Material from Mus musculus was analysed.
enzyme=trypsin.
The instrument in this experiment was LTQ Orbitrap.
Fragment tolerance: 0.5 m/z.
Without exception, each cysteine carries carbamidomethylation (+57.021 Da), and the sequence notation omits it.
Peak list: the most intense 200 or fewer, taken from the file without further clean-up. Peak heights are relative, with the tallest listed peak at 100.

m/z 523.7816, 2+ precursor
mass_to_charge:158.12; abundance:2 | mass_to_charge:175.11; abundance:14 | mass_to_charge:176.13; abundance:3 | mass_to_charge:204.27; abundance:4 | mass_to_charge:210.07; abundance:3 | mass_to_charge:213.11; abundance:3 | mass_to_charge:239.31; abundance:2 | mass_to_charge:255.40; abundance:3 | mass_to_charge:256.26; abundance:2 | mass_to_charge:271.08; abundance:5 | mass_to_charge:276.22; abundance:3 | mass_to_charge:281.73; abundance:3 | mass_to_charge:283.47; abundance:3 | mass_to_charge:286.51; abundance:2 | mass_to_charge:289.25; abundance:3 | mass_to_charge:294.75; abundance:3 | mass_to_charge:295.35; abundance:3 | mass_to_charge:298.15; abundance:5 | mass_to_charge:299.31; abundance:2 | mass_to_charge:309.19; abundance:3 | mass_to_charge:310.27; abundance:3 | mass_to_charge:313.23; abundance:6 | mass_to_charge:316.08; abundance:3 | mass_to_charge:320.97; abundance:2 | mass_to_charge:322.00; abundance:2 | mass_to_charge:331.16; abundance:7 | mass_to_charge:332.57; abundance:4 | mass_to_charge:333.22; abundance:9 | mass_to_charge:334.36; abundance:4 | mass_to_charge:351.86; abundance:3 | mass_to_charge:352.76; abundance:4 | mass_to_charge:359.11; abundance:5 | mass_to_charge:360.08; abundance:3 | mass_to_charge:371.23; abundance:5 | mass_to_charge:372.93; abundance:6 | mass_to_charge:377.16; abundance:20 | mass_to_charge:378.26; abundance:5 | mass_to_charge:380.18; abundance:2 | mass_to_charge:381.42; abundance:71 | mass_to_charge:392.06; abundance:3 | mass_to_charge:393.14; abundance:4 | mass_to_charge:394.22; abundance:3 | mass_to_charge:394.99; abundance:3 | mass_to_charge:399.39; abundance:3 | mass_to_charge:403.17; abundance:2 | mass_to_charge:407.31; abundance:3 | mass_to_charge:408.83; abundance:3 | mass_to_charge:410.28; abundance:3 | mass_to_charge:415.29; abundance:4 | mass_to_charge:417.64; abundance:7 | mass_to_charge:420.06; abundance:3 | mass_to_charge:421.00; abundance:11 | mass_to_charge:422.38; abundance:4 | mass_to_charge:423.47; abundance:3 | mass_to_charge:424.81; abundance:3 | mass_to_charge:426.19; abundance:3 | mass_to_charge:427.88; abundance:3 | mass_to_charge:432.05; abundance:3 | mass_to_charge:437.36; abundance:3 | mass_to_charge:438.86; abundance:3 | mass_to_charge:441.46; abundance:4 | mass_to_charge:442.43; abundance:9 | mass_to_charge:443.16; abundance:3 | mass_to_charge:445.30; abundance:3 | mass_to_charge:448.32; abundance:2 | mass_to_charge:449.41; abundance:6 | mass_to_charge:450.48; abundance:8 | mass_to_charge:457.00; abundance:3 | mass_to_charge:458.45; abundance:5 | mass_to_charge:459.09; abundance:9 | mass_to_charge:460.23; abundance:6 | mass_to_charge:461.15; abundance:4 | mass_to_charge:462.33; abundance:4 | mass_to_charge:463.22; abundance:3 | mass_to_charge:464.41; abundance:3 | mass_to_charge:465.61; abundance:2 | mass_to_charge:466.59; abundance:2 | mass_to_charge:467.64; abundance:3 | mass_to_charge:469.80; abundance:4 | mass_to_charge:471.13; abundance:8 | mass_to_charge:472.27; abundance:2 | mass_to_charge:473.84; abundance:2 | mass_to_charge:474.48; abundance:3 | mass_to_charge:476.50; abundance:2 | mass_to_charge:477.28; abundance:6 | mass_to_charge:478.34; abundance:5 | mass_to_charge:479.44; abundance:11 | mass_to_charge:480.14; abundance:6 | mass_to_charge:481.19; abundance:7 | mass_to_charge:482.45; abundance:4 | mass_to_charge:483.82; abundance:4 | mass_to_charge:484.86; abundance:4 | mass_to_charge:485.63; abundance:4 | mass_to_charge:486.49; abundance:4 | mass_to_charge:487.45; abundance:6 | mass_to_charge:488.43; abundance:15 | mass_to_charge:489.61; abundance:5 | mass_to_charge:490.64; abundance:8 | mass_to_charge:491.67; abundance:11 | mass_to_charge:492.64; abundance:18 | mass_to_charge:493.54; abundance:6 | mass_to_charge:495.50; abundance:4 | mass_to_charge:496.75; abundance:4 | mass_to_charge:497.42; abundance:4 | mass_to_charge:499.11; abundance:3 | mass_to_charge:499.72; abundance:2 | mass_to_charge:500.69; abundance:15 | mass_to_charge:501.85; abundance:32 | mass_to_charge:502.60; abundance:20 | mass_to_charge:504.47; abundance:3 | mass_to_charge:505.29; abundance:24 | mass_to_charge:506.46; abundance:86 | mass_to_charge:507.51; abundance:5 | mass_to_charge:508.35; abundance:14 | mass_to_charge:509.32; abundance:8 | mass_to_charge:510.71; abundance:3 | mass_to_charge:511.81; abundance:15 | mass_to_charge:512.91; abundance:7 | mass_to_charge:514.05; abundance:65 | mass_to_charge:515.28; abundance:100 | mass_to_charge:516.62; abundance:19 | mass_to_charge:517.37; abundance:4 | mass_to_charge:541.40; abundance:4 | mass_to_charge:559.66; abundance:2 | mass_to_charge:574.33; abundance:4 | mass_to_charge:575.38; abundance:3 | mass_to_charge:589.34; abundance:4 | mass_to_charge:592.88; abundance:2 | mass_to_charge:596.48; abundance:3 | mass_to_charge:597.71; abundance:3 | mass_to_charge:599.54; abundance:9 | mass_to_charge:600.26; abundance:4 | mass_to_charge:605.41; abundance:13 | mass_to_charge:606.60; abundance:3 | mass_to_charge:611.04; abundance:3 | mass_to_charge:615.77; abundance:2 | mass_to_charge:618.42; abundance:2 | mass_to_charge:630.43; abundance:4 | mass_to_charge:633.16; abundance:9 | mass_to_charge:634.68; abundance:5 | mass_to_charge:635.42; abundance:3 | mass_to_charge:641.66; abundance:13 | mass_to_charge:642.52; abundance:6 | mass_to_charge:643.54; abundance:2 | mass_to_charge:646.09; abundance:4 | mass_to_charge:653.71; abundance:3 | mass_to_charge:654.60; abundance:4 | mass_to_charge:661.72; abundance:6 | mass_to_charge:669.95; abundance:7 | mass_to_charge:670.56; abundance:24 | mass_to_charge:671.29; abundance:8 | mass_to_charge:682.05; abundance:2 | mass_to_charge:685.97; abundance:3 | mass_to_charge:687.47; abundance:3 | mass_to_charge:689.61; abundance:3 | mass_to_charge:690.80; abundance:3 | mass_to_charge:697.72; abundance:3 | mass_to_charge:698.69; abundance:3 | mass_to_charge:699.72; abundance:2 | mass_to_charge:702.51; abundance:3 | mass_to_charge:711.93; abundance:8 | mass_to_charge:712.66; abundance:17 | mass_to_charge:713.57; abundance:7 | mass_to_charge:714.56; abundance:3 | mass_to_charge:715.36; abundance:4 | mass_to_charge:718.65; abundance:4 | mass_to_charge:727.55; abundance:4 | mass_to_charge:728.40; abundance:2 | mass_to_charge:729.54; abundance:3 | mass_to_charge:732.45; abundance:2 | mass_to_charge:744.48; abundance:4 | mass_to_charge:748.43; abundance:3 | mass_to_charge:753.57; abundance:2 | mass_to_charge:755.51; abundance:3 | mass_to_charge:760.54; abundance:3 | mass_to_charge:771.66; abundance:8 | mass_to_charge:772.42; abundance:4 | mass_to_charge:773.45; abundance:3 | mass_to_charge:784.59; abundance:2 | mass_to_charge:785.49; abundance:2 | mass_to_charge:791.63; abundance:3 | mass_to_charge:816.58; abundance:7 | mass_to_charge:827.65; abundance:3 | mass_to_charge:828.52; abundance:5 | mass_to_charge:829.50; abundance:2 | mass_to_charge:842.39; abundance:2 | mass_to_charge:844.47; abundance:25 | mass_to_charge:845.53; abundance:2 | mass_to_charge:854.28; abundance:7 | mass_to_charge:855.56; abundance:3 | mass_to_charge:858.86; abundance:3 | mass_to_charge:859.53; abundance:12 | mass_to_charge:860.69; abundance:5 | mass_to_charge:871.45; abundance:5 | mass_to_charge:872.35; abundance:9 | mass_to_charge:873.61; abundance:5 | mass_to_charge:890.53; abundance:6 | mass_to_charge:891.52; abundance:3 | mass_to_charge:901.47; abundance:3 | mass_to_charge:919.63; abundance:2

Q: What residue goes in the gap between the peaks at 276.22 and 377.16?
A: A residue mass of 101.05, that of threonine (T), matches the observed gap of 100.94.

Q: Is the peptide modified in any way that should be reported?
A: Nope.

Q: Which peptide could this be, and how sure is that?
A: AVDRVETTR
Probability: 99%

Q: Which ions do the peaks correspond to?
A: 175.11 y1+, 276.22 y2+, 377.16 y3+, 378.26 y3+ isotope, 381.42 y6++, 442.43 b4+, 488.43 y8++ or y4-H2O+, 506.46 y4+, 507.51 y4+ isotope, 515.28 precursor-H2O++, 541.40 b5+, 605.41 y5+, 606.60 y5+ isotope, 670.56 b6+, 771.66 b7+, 859.53 y7-NH3+, 860.69 y7-NH3+ isotope, 872.35 b8+

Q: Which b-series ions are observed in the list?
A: b4, b5, b6, b7 and b8.

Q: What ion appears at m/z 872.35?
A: m/z 872.35 is due to b8+, that is, the first 8 residues (AVDRVETT), charge 1+.

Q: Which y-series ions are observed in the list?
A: y1, y2, y3, y4, y5 and y6.

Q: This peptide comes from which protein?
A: Phosphoribosylformylglycinamidine synthase (Pfas, Q5SUR0), residues 115 to 123.